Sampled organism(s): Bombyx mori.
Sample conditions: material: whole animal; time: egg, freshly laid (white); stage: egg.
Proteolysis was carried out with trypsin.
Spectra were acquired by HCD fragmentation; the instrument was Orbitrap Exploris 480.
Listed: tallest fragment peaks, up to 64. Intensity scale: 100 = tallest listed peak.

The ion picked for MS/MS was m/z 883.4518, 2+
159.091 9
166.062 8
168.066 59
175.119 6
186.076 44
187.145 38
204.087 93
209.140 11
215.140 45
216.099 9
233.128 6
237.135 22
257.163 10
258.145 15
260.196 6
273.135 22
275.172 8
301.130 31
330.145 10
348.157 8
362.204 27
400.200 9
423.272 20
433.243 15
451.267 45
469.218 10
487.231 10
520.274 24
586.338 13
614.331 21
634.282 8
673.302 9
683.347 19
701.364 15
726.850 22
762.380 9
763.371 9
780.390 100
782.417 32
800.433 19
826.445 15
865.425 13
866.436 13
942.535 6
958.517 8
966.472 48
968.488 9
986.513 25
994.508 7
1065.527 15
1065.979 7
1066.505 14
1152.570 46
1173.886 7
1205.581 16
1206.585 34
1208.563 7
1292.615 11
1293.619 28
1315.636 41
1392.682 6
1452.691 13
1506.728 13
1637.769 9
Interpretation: TLVHYSVWPYSASQK (99%)
Molecular formula: C83H120N20O23; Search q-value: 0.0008
Peaks accounted for:
159.091 9 imm. W
166.062 8 ?
168.066 59 ?
175.119 6 ?
186.076 44 ?
187.145 38 a2
204.087 93 ?
209.140 11 internal-VH-CO
215.140 45 b2
216.099 9 internal-SQ
233.128 6 ?
237.135 22 internal-VH
257.163 10 y2-H2O
258.145 15 y2-NH3
260.196 6 ?
273.135 22 internal-HY-CO
275.172 8 y2
301.130 31 internal-HY
330.145 10 internal-PYS-H2O
348.157 8 internal-PYS
362.204 27 y3
400.200 9 internal-VHY
423.272 20 a4
433.243 15 y4
451.267 45 b4
469.218 10 ?
487.231 10 internal-VHYS
520.274 24 y5
586.338 13 a5
614.331 21 b5
634.282 8 internal-PYSASQ
673.302 9 ?
683.347 19 ?
701.364 15 b6
726.850 22 y12^2
762.380 9 y7-H2O
763.371 9 y7-NH3
780.390 100 y7
782.417 32 b7-H2O
800.433 19 b7
826.445 15 ?
865.425 13 ?
866.436 13 ?
942.535 6 ?
958.517 8 a8
966.472 48 y8
968.488 9 ?
986.513 25 b8
994.508 7 ?
1065.527 15 ?
1065.979 7 ?
1066.505 14 ?
1152.570 46 y10
1173.886 7 ?
1205.581 16 ?
1206.585 34 ?
1208.563 7 ?
1292.615 11 ?
1293.619 28 ?
1315.636 41 y11
1392.682 6 ?
1452.691 13 y12
1506.728 13 ?
1637.769 9 ?